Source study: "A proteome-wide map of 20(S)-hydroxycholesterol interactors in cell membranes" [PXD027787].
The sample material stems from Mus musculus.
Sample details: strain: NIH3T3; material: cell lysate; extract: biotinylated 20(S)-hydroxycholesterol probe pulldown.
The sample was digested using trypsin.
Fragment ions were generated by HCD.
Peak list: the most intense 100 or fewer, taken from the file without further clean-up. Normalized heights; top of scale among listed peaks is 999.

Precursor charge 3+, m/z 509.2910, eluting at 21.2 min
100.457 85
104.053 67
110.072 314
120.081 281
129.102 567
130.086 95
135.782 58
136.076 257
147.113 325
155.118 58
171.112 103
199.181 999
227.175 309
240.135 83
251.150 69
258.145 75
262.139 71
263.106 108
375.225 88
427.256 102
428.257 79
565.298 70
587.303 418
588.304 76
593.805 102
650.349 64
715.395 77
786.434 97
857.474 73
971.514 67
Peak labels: 147.11: y1, 262.14: y2, 375.23: y3, 587.30: y5, 715.40: y6, 786.43: y7, 857.47: y8, 971.51: y9, 565.30: y11^2+, 593.81: y12^2+, 650.35: y13^2+, 227.18: b2, 129.10: y1-18, 130.09: y1-17, 199.18: a2, 171.11: int. IG, 240.14: int. IGS-18, 258.15: int. IGS, 588.30: y5 iso1
Candidates, best first:
#1 LLIGSANAAKPDLDK	near certain, 99%
Modifications: none
Formula: C67H116N18O22
Precursor mass error: +0.0 ppm
Bonds covered: 11 of 14
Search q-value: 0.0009